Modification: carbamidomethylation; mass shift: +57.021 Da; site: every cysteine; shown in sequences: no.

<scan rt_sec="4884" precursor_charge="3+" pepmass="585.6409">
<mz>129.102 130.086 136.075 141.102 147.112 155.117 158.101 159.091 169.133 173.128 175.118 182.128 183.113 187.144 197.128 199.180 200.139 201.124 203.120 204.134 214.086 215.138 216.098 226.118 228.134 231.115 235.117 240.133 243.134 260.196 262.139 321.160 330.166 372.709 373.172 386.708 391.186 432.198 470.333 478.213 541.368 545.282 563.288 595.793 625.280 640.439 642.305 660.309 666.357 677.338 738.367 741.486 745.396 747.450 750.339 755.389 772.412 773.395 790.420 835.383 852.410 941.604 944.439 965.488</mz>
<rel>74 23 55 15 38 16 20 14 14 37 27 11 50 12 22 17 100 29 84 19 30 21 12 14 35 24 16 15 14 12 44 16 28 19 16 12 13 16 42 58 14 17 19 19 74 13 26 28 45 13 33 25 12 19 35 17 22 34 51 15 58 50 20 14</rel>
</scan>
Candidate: QVPHGGTLINLFSEDK
Certainty: confident
Elemental formula: C78H123N21O25; Calculated monoisotopic mass: 1753.8999 Da; Precursor error: +0.6 ppm; Matched intensity: 51%; Backbone bonds with an ion: 10 of 15; Protein: Sulfate adenylyltransferase (PANT1444_LOCUS11596, A0A7S0HQS1); Position in protein: 37-52; Species: Phaeocystis antarctica; Precursor neutral mass: 1753.901 Da
Peak annotations:
147.11,y1
262.14,y2
391.19,y3
478.21,y4
625.28,y5
738.37,y6
852.41,y7
965.49,y8
228.13,b2
677.34,b7
790.42,b8
129.10,y1-H2O
130.09,y1-NH3
373.17,y3-H2O
835.38,y7-NH3
755.39,y14-H2O++
660.31,b7-NH3
330.17,b7-H2O++
772.41,b8-H2O
773.40,b8-NH3
386.71,b8-H2O++
200.14,a2
169.13,int. VP-CO
187.14,int. TL-CO
197.13,int. VP
215.14,int. TL
216.10,int. GGT
235.12,int. PH
563.29,int. PHGGTL

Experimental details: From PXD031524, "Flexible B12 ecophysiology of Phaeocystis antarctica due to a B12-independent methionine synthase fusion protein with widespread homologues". Sample organism: Phaeocystis antarctica. Protease used: trypsin. Instrument | Q Exactive.